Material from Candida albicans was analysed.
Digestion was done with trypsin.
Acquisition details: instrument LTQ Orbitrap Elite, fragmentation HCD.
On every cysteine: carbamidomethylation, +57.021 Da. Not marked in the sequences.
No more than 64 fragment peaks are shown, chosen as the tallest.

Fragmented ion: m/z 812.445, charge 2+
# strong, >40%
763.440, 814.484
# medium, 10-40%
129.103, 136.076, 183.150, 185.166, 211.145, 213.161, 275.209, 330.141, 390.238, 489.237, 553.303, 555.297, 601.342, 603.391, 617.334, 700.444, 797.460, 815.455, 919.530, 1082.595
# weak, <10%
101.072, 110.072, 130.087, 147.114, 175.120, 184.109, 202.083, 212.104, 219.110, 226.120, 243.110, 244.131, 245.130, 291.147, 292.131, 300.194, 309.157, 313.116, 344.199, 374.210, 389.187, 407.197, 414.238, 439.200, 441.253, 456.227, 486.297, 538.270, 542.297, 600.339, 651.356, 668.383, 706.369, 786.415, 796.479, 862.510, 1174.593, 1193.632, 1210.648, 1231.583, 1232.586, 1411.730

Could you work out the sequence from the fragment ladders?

The 2+ precursor at m/z 812.445 corresponds to a neutral mass of 1622.875 Da.

y ladder, starting at 19.018 for water plus a proton, read from the C-terminus:
y1 147.114: +128.096 = K
y2 275.209: +128.095 = K
y3 390.238: +115.029 = D
y4 553.303: +163.065 = Y
y6 763.440: +210.137 = possibly L/I + P (order not shown)
y7 862.510: +99.070 = V
y8 919.530: +57.020 = G
y9 1082.595: +163.065 = Y
y10 1210.648: +128.053 = Q
y12 1411.730: +201.082 = possibly N + S (order not shown)
MH+ minus the last y ion: 212.15 = possibly L/I + V (order not shown)

Starting from a proton (1.007), the b series reads from the N-terminus:
b2 213.161: +212.154 = possibly L/I + V (order not shown)
b3 300.194: +87.033 = S
b4 414.238: +114.044 = N
b5 542.297: +128.059 = Q

What the steps support is (212.154 Da)SNQYGV(210.137 Da)YDKK; they leave the rest open.

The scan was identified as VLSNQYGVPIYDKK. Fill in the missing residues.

Gap 212.154 -> VL (212.152)
Gap 210.137 -> PI (210.137)
Peptide mass: 1622.867 Da (calculated).

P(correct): 99%
Peaks accounted for:
* 763.440 = y6
* 185.166 = a2
* 129.103 = y1-18
* 919.530 = y8
* 213.161 = b2
* 1082.595 = y9
* 275.209 = y2
* 489.237 = int. PIYD
* 553.303 = y4
* 136.076 = imm Y
* 617.334 = int. PIYDK
* 330.141 = int. SNQ
* 390.238 = y3
* 1411.730 = y12
* 147.114 = y1
* 101.072 = imm Q
* 1193.632 = y10-17
* 706.369 = y12^2+
* 130.087 = y1-17
* 300.194 = b3
* 407.197 = int. YDK
* 542.297 = b5
* 1210.648 = y10
* 374.210 = int. PIY
* 862.510 = y7
* 414.238 = b4